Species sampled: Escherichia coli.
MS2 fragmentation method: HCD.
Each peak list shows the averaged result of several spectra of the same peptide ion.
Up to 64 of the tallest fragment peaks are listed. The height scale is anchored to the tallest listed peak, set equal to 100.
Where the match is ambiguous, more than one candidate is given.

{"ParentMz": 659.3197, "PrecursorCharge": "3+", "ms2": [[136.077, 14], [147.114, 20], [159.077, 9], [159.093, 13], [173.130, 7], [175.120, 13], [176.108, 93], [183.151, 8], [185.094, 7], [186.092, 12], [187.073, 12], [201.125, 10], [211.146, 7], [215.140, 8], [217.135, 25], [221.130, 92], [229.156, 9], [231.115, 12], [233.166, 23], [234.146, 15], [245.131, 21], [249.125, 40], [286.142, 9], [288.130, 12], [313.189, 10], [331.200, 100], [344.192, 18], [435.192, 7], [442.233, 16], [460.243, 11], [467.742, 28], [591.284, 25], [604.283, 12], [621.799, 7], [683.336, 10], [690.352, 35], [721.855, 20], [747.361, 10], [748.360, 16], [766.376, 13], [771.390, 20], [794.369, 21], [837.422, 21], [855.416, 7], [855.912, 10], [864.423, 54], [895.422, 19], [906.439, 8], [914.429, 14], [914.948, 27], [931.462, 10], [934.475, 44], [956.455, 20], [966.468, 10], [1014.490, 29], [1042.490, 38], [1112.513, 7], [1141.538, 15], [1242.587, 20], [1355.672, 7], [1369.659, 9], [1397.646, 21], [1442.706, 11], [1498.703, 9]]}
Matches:
#1 FTGEVSLTGQPFVMEPSK plus a sodium ion in place of a proton (+21.982 Da), site not determined (high, 99%)
Source protein: Elongation factor Ts (tsf, P0A6P1) | Protein positions: 223-240 | Species: Escherichia coli
Ion assignments: {"147.114": "y(1)", "159.077": "TG internal", "173.130": "SL-CO internal", "185.094": "PS internal", "186.092": "GQ internal", "187.073": "GE internal", "201.125": "SL internal", "215.140": "LT internal", "217.135": "PF-CO internal", "221.130": "a(2)", "231.115": "b(2)-H2O", "234.146": "y(2)", "245.131": "PF internal", "249.125": "b(2)", "286.142": "GEV internal", "313.189": "y(3)-H2O", "331.200": "y(3)", "435.192": "b(4)", "621.799": "y(11)(2+)", "721.855": "y(13)(2+)", "771.390": "y(14)(2+)", "855.416": "y(16)-H2O(2+)", "855.912": "y(16)-NH3(2+)", "864.423": "y(16)(2+)", "906.439": "y(17)-NH3(2+)", "914.948": "y(17)(2+)", "956.455": "y(8)", "1141.538": "y(10)", "1242.587": "y(11)", "1355.672": "y(12)", "1442.706": "y(13)"}